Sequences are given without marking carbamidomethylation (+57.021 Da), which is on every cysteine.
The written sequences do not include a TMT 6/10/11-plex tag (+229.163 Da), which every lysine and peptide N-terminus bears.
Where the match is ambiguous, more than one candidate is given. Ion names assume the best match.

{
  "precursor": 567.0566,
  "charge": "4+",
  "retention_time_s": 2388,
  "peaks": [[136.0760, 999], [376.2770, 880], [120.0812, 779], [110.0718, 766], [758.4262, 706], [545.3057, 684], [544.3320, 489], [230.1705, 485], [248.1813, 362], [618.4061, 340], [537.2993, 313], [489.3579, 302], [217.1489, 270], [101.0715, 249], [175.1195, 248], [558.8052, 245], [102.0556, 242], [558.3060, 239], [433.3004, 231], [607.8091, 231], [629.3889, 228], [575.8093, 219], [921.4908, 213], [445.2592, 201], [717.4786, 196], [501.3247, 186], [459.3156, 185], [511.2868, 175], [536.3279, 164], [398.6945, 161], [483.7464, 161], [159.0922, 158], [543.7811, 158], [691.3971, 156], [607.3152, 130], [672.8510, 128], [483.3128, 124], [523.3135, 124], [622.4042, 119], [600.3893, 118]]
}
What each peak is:
y1: 376.28
y2: 523.31
b3: 501.32
b4: 629.39
b5: 758.43
b6: 921.49
y2-CH4SO: 459.32
y7-NH3 2+: 543.78
y8-H2O 2+: 607.32
y8-NH3 2+: 607.81
b3-H2O: 483.31
imm Q: 101.07
imm E: 102.06
imm H: 110.07
imm Y: 136.08
tag ion: 230.17
Ranking:
1) LGTQEYLQQLDSHM(ox)K, 90%
Elemental formula: C93[13C]8H163N23[15N]2O31S; Monoisotopic mass: 2264.1877 Da; Explained intensity: 48%; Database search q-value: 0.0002; Organism: Rattus norvegicus; Observed mass: 2264.197 Da; Stretches of unproven order: L1-T3, L7-H13

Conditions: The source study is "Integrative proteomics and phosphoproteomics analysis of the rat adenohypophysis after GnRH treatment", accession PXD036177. The origin of the sample is Rattus norvegicus. Recorded for this sample: material: adenohypophysis; multiplexed conditions: negative control and GnRH (gonadorelin) treated. Proteins were subjected to digestion with trypsin. Instrument: Q Exactive HF; fragmentation: HCD.